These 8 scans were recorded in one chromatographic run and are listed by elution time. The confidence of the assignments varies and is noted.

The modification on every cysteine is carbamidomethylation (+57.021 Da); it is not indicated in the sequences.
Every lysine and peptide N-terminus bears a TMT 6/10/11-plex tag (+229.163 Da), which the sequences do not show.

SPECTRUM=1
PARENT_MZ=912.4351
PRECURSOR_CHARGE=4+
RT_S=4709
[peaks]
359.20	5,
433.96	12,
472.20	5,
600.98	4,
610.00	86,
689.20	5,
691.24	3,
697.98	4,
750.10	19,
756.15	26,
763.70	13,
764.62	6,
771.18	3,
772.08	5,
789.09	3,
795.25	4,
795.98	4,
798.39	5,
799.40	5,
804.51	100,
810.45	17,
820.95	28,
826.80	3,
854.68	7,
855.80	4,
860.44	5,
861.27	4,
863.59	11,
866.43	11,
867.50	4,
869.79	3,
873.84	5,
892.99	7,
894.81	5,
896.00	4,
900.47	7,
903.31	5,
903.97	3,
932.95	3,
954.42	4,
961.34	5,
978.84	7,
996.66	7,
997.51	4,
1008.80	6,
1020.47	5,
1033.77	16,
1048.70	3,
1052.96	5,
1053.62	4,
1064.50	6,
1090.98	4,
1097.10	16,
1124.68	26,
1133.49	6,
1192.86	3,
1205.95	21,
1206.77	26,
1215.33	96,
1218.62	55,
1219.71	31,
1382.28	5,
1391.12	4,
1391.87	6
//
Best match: TSSDS(ph)ALHTSVMNPSPQDTYPGPTPPSILPSR [unlikely, 25%]; alternatively TSS(ph)DSALHTSVMNPSPQDTYPGPTPPSILPSR [unlikely, 20%]; alternatively TS(ph)SDSALHTSVMNPSPQDTYPGPTPPSILPSR [unlikely, 20%]; alternatively TSSDSALHTS(ph)VMNPSPQDTYPGPTPPSILPSR [unlikely, 10%]; alternatively anything else [unlikely, 25%]
Neutral mass: 3645.711 Da
What each peak is for the first candidate: 359.20 -> y(3); 472.20 -> y(4); 866.43 -> y(8); 433.96 -> y(8)++; 1064.50 -> y(10); 1218.62 -> y(12); 610.00 -> y(12)++; 863.59 -> y(16)++; 763.70 -> b(12)++; 1133.49 -> b(19)++; 1215.33 -> b(20)++; 772.08 -> b(13)-H3PO4++; 1033.77 -> b(18)-H3PO4++; 1124.68 -> b(19)-H2O++; 1205.95 -> b(20)-H2O++; 867.50 -> y(8) isotope

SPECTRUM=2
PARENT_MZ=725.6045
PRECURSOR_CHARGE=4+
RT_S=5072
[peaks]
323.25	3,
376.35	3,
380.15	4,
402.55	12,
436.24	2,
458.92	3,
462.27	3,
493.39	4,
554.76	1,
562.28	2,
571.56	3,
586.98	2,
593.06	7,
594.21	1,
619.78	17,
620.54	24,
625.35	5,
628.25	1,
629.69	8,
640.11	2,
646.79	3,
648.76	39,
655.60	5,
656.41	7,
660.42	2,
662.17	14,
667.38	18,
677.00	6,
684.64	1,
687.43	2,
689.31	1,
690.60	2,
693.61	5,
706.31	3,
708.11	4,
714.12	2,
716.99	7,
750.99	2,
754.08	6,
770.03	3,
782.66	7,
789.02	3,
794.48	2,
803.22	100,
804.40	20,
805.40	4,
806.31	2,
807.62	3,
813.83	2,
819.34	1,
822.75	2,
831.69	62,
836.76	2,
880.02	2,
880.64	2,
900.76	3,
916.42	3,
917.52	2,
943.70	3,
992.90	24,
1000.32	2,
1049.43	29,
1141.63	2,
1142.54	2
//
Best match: ESQMTPSHGGS(ph)PVGPPQLPIMSSLR [likely, 70%]; alternatively ESQMTPS(ph)HGGSPVGPPQLPIMSSLR [unlikely, 15%]; alternatively ESQMT(ph)PSHGGSPVGPPQLPIMSSLR [unlikely, 5%]; alternatively anything else [unlikely, 10%]
Neutral mass: 2898.389 Da
What each peak is for the first candidate: 462.27 -> y(4); 706.31 -> y(6); 402.55 -> y(7)++; 916.42 -> y(8); 619.78 -> y(11)++; 648.76 -> y(12)++; 831.69 -> b(14)++; 992.90 -> b(17)++; 687.43 -> b(4)-H2O; 754.08 -> b(13)-H3PO4++; 782.66 -> b(14)-H3PO4++; 943.70 -> b(17)-H3PO4++; 803.22 -> b(13)++ or y(7); 1049.43 -> b(18)++ or y(21)-H3PO4++; 917.52 -> y(8) isotope

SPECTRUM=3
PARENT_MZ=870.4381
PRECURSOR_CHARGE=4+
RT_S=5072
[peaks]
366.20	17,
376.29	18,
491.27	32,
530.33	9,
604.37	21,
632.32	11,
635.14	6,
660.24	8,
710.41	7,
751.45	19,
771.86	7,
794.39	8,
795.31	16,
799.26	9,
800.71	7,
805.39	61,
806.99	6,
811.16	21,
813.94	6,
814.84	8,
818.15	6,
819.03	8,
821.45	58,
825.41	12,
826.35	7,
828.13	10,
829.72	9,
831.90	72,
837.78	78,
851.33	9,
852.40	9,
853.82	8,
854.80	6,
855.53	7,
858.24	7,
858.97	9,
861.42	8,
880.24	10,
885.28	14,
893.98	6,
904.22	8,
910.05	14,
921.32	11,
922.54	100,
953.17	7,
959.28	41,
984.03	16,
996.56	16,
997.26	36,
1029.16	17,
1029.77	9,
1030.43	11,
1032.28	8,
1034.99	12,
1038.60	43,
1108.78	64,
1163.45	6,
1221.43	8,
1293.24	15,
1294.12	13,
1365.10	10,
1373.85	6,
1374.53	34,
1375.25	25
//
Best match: QQQQFSS(ph)LDDKPQFPGASAEFIDK [possible, 45%]; alternatively QQQQFS(ph)SLDDKPQFPGASAEFIDK [possible, 40%]
Neutral mass: 3477.723 Da
What each peak is for the first candidate: 376.29 -> y(1); 491.27 -> y(2); 604.37 -> y(3); 751.45 -> y(4); 1038.60 -> y(7); 632.32 -> y(10)++; 997.26 -> y(14)++; 1034.99 -> b(13)++; 1108.78 -> b(14)++; 1365.10 -> b(20)++

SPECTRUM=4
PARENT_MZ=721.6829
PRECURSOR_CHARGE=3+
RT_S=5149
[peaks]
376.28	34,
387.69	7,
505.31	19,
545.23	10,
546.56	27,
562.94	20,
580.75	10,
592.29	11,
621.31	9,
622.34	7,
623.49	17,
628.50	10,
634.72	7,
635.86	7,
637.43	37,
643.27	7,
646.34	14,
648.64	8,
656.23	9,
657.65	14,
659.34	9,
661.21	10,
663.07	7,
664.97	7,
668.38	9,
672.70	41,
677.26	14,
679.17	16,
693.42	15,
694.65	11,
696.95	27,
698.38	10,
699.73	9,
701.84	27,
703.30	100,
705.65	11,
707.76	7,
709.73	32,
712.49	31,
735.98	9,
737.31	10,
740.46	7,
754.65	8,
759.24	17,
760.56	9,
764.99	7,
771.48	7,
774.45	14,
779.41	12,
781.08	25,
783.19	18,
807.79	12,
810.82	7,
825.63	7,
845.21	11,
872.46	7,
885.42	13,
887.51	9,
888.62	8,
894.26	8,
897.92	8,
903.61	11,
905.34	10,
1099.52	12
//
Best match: MISDDNWSLLS(ph)SEK [probable, 85%]; alternatively MISDDNWSLLSS(ph)EK [unlikely, 15%]
Formula: C85[13C]8H150N19[15N]2O33PS | Neutral mass: 2162.027 Da
What each peak is for the first candidate: 376.28 -> y(1); 505.31 -> y(2); 592.29 -> y(3); 759.24 -> y(4); 872.46 -> y(5); 905.34 -> b(6); 546.56 -> b(7)++; 646.34 -> b(9)++; 703.30 -> b(10)++; 774.45 -> y(5)-H3PO4; 387.69 -> y(5)-H3PO4++; 637.43 -> b(9)-H2O++; 737.31 -> b(11)-H3PO4++; 781.08 -> b(12)-H3PO4++; 885.42 -> b(13)-H2O++; 580.75 -> b(8)-H2O++ or y(8)-H3PO4++; 887.51 -> y(6)-H3PO4 or b(6)-H2O

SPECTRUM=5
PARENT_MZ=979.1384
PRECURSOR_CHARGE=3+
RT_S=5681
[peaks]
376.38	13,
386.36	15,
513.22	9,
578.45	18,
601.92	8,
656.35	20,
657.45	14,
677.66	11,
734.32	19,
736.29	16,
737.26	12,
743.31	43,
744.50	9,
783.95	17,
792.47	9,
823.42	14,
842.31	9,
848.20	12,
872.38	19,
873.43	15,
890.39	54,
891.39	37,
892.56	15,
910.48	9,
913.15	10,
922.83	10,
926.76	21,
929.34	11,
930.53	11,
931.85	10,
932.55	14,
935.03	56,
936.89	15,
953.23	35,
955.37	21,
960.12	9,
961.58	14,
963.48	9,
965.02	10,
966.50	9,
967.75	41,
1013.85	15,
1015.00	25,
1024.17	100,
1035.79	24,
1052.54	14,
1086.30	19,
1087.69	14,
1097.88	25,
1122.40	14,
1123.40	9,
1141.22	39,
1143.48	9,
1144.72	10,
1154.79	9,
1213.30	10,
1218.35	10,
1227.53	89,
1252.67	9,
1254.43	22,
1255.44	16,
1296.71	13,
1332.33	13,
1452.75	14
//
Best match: VDLVSFPSS(ph)PIMVDNDSSGTSDK [possible, 55%]; alternatively VDLVSFPS(ph)SPIMVDNDSSGTSDK [possible, 40%]
Neutral mass: 2934.393 Da
What each peak is for the first candidate: 736.29 -> y(5); 823.42 -> y(6); 910.48 -> y(7); 513.22 -> y(8)++; 1254.43 -> y(10); 931.85 -> y(15)++; 656.35 -> b(4); 743.31 -> b(5); 890.39 -> b(6); 1013.85 -> b(16)++; 1122.40 -> y(9)-NH3; 1141.22 -> y(20)-H3PO4++; 872.38 -> b(6)-H2O; 1143.48 -> b(9)-H3PO4; 792.47 -> b(13)-H3PO4++; 677.66 -> y(11)++ or b(11)-H3PO4++; 744.50 -> b(5) isotope; 891.39 -> b(6) isotope; 1123.40 -> y(9)-NH3 isotope; 1255.44 -> y(10) isotope

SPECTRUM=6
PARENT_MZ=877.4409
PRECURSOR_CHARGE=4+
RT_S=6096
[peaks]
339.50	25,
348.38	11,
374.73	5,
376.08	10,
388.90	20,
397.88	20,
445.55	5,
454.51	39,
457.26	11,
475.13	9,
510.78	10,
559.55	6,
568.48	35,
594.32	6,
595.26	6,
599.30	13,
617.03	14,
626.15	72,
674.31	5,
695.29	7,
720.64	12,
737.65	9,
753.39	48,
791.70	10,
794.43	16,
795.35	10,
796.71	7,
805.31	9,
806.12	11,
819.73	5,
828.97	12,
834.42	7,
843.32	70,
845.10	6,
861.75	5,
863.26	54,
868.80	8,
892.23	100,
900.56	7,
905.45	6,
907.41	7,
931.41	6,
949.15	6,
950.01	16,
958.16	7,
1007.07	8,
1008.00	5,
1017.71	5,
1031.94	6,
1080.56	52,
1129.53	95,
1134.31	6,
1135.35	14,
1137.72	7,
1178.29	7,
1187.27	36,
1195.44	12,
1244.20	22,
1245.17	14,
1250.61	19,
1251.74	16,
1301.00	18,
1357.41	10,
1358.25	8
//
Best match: INHTVILDDPFDDPPDLLIPDRS(ph)PEPTR [probable, 95%]
Formula: C150[13C]4H242N38[15N]O52P | Neutral mass: 3505.734 Da
What each peak is: 599.30 -> y(5); 1134.31 -> y(9); 737.65 -> y(12)++; 843.32 -> y(14)++; 892.23 -> y(15)++; 1007.07 -> y(17)++; 1080.56 -> y(18)++; 1129.53 -> y(19)++; 753.39 -> y(19)+++; 791.70 -> y(20)+++; 1244.20 -> y(21)++; 1301.00 -> y(22)++; 1357.41 -> y(23)++; 457.26 -> b(2); 594.32 -> b(3); 695.29 -> b(4); 348.38 -> b(4)++; 794.43 -> b(5); 397.88 -> b(5)++; 907.41 -> b(6); 454.51 -> b(6)++; 510.78 -> b(7)++; 568.48 -> b(8)++; 1250.61 -> b(9); 626.15 -> b(9)++; 674.31 -> b(10)++; 805.31 -> b(12)++; 863.26 -> b(13)++; 1187.27 -> b(19)++; 834.42 -> y(14)-H2O++; 900.56 -> y(16)-H3PO4++; 958.16 -> y(17)-H3PO4++; 1137.72 -> y(20)-H3PO4++; 720.64 -> y(18)+++ or y(19)-H3PO4+++; 795.35 -> b(5) isotope; 1251.74 -> b(9) isotope

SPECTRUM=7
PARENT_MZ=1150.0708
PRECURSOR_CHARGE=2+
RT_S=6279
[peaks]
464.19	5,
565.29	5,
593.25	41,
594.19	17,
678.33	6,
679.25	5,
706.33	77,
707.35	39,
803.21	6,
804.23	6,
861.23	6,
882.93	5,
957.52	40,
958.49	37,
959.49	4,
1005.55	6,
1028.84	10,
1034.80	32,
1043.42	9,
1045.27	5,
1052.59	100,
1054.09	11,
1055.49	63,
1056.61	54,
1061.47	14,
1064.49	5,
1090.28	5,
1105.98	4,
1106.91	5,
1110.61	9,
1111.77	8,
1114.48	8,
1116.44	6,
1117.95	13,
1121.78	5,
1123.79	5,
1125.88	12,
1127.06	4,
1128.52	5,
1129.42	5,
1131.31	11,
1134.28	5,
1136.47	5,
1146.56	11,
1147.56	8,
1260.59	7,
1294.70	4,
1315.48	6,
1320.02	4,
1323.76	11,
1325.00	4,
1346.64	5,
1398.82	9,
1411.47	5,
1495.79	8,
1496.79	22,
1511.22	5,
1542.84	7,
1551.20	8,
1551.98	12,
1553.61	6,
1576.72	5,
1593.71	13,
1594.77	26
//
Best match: SFELPPYT(ph)PPPILS(ph)PVR [confident, 99%]
Formula: C100[13C]4H162N21[15N]O32P2 | Neutral mass: 2298.127 Da
What each peak is: 958.49 -> y(8); 1055.49 -> y(9); 1496.79 -> y(12); 1593.71 -> y(13); 464.19 -> b(2); 593.25 -> b(3); 706.33 -> b(4); 957.52 -> y(9)-H3PO4; 1398.82 -> y(12)-H3PO4; 1495.79 -> y(13)-H3PO4; 1576.72 -> y(13)-NH3; 1146.56 -> b(8)-H3PO4; 565.29 -> a(3); 678.33 -> a(4); 594.19 -> b(3) isotope; 707.35 -> b(4) isotope; 959.49 -> y(8) isotope; 1147.56 -> b(8)-H3PO4 isotope

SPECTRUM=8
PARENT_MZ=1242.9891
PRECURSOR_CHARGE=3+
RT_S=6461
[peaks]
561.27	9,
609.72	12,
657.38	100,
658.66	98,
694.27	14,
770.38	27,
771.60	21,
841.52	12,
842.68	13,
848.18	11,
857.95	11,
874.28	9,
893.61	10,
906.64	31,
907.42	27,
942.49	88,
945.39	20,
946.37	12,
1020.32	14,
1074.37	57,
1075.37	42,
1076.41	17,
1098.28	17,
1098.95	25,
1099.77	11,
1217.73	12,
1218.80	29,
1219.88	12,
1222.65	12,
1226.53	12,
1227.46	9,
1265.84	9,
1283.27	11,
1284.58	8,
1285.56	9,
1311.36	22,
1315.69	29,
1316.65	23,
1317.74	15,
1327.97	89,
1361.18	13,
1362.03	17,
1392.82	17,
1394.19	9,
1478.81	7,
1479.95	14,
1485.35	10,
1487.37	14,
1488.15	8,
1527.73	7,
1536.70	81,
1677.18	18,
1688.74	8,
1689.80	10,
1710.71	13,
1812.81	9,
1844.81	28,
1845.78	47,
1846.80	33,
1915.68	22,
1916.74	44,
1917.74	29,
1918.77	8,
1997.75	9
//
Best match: SEAEDLAEPLSSTEGVAPLSQAPS(ph)PLAIPAIK [probable, 90%]
Formula: C156[13C]8H271N36[15N]2O57P | Neutral mass: 3725.945 Da
What each peak is: 657.38 -> y(4); 770.38 -> y(5); 841.52 -> y(6); 1315.69 -> y(10); 658.66 -> y(10)++; 906.64 -> y(15)++; 1020.32 -> y(18)++; 1222.65 -> y(22)++; 874.28 -> b(6); 945.39 -> b(7); 1074.37 -> b(8); 1284.58 -> b(10); 1688.74 -> b(14); 1844.81 -> b(16); 1217.73 -> y(10)-H3PO4; 1527.73 -> b(28)-NH3++; 857.95 -> y(14)++ or y(15)-H3PO4++; 942.49 -> y(16)++ or y(17)-H3PO4++; 946.37 -> b(7) isotope; 1075.37 -> b(8) isotope; 1316.65 -> y(10) isotope; 1689.80 -> b(14) isotope

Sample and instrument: This one is from Homo sapiens. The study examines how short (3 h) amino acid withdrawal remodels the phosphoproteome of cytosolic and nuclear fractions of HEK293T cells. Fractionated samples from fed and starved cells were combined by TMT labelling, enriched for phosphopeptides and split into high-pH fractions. The sample: strain: HEK293T; material: cells; extract: phosphopeptide enrichment (Fe-NTA); fraction: 6. For digestion, trypsin was used. The mass spectrometer used was Orbitrap Fusion Lumos, with CID as the fragmentation method. Fragment tolerance: 0.5 m/z.